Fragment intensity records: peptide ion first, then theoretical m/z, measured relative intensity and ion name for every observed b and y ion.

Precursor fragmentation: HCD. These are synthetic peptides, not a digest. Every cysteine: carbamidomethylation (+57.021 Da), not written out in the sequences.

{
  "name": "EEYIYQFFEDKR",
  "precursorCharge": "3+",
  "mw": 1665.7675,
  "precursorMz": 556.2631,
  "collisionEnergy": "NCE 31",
  "mz": [175.119,259.092,303.214,347.680,418.241,421.214,422.156,485.243,535.240,547.283,566.775,623.317,694.352,704.848,769.370,841.420,969.479,1132.542],
  "h": [80,120,370,50,70,110,40,150,20,120,999,290,300,210,20,649,130,150],
  "ann": ["y1+","b2+","y2+","y5++","y3+","y6++","b3+","y7++","b4+","y4+","y8++","y9++","y5+","y10++","y11++","y6+","y7+","y8+"]
}

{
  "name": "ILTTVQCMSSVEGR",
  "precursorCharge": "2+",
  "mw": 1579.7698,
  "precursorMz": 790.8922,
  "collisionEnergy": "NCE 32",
  "mz": [175.119,227.175,232.140,328.223,361.183,429.271,460.251,527.226,528.339,547.283,576.760,634.315,765.356,925.387,1053.445,1152.514,1253.561,1354.609,1467.693],
  "h": [30,340,190,90,120,30,60,40,20,130,20,250,260,629,999,370,320,430,30],
  "ann": ["y1+","b2+","y2+","b3+","y3+","b4+","y4+","y9++","b5+","y5+","y10++","y6+","y7+","y8+","y9+","y10+","y11+","y12+","y13+"]
}

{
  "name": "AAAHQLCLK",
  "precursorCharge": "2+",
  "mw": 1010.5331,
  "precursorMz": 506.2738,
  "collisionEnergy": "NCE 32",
  "mz": [143.081,147.113,214.119,260.197,351.178,376.679,399.718,420.228,435.237,470.755,479.236,533.312,592.320,661.370,752.351,798.429,865.435,869.466,940.503],
  "h": [320,290,50,170,160,40,999,220,519,350,190,320,190,579,240,310,70,220,30],
  "ann": ["b2+","y1+","b3+","y2+","b4+","b7++","y6++","y3+","y7++","y8++","b5+","y4+","b6+","y5+","b7+","y6+","b8+","y7+","y8+"]
}

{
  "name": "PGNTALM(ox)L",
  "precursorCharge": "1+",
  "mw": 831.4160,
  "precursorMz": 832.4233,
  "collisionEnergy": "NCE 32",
  "mz": [155.081,269.124,279.137,370.172,392.221,441.209,554.293,564.306,701.329],
  "h": [130,999,440,649,270,979,919,60,210],
  "ann": ["b2+","b3+","y2+","b4+","y3+","b5+","b6+","y5+","b7+"]
}

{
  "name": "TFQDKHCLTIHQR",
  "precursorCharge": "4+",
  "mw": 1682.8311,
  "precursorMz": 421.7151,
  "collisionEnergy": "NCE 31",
  "mz": [175.119,220.622,249.123,277.164,303.178,327.688,355.519,384.230,398.217,436.559,440.236,464.245,479.246,492.209,515.742,528.268,532.775,553.320,596.822,654.368,718.365,755.367,767.452,927.483,1064.542],
  "h": [353,353,153,82,364,71,118,59,106,129,999,235,129,35,47,306,564,447,129,694,47,35,223,223,24],
  "ann": ["y1+","y3++","b2+","y4++","y2+","y5++","y8+++","y6++","y9+++","y10+++","y3+","y7++","y11+++","b4+","b8++","y12+++","y8++","y4+","y9++","y5+","y11++","b12++","y6+","y7+","y8+"]
}

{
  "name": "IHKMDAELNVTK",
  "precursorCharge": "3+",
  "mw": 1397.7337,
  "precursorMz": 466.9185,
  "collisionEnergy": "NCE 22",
  "mz": [147.113,248.160,251.150,313.160,413.200,469.742,526.763,574.356,574.803,626.821,643.332,703.398,774.436],
  "h": [111,111,222,222,222,111,111,333,555,222,999,111,111],
  "ann": ["y1+","y2+","b2+","b5++","b7++","b8++","b9++","y5+","y10++","b11++","y11++","y6+","y7+"]
}

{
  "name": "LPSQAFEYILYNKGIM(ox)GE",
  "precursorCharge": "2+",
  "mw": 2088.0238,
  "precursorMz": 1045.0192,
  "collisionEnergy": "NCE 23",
  "mz": [205.082,211.144,298.176,352.117,426.235,465.201,497.272,522.223,644.340,650.318,723.353,764.361,773.383,812.922,869.464,896.435,927.424,936.446,939.951,942.982,971.493,988.477,1040.508,1049.530,1153.592,1162.614,1316.656,1325.678,1439.721,1445.698,1567.816,1592.766,1624.837,1663.804,1737.921,1878.894],
  "h": [11,109,76,934,293,98,510,326,337,337,76,771,489,87,250,43,999,500,130,934,282,662,945,836,369,489,304,206,76,217,98,195,43,98,163,33],
  "ann": ["y2+","b2+","b3+","y3+","b4+","y4+","b5+","y5+","b6+","y6+","y12++","y7+","b7+","b14++","b15++","y15++","y8+","b8+","y16++","b16++","b17++","y17++","y9+","b9+","y10+","b10+","y11+","b11+","b12+","y12+","b13+","y13+","b14+","y14+","b15+","y16+"]
}

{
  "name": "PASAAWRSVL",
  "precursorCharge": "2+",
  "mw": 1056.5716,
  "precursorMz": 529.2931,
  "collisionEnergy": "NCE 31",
  "mz": [132.102,169.097,231.170,256.129,327.166,370.696,398.203,414.212,463.746,474.303,660.383,731.420,740.384,802.457,827.416,889.489,926.484,960.526],
  "h": [60,310,10,130,50,10,30,60,40,40,160,250,10,180,20,999,20,559],
  "ann": ["y1+","b2+","y2+","b3+","b4+","b7++","b5+","b8++","b9++","y4+","y5+","y6+","b7+","y7+","b8+","y8+","b9+","y9+"]
}

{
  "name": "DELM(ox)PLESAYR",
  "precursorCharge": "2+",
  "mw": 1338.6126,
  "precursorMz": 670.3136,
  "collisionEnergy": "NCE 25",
  "mz": [175.119,245.077,338.182,358.161,409.219,418.219,491.737,496.251,505.196,548.279,625.294,738.378,835.431,982.466,1095.550],
  "h": [10,160,10,270,10,40,140,60,240,80,50,20,999,130,20],
  "ann": ["y1+","b2+","y2+","b3+","y3+","y7++","y8++","y4+","b4+","y9++","y5+","y6+","y7+","y8+","y9+"]
}

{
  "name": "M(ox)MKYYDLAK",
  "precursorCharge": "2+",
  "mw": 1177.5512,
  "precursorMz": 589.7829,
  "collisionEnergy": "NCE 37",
  "mz": [147.113,218.150,279.083,331.234,407.178,446.261,450.745,570.241,609.324,733.305,772.388,848.332,900.483],
  "h": [999,410,130,240,110,160,110,300,250,70,480,260,210],
  "ann": ["y1+","y2+","b2+","y3+","b3+","y4+","y7++","b4+","y5+","b5+","y6+","b6+","y7+"]
}

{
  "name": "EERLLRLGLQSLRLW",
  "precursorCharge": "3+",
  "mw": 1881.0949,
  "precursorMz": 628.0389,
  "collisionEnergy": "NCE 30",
  "mz": [205.097,318.181,399.235,401.732,415.194,474.282,540.830,543.327,604.859,621.378,648.375,674.398,677.919,704.917,734.462,802.457,915.541,972.562,1085.647],
  "h": [999,250,350,100,200,50,100,50,150,250,250,700,350,150,550,350,50,150,100],
  "ann": ["y1+","y2+","b6++","y6++","b3+","y3+","b9++","y9++","b10++","y10++","b11++","y5+","y11++","b12++","y12++","y6+","y7+","y8+","y9+"]
}